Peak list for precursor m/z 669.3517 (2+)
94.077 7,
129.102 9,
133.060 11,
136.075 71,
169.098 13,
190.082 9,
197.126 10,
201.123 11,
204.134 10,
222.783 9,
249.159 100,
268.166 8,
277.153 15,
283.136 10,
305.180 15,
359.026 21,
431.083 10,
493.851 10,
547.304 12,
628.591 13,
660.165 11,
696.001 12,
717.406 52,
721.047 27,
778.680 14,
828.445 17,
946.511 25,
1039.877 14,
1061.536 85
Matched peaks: 204.134 is y2 +GK | 305.180 is y3 +T | 547.304 is y5 +EL | 717.406 is y7 +GI | 946.511 is y9 +TQ | 1061.536 is y10 +D | 277.153 is b2 +IY | 129.102 is y1-H2O | 828.445 is y8-NH3 | 249.159 is a2 | 136.075 is imm(Y)
Candidates:
1) IYDTQGIELTGK: almost certain, 99%
Mods: none
Error: +1.0 ppm
Intensity explained: 65%
Organism: Paramecium tetraurelia
Precursor neutral mass: 1336.689 Da

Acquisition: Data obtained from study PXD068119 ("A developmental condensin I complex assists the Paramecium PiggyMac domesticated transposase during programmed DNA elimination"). Taxon: Paramecium tetraurelia. The protein sample was treated with trypsin for digestion. MS instrument: timsTOF Pro 2.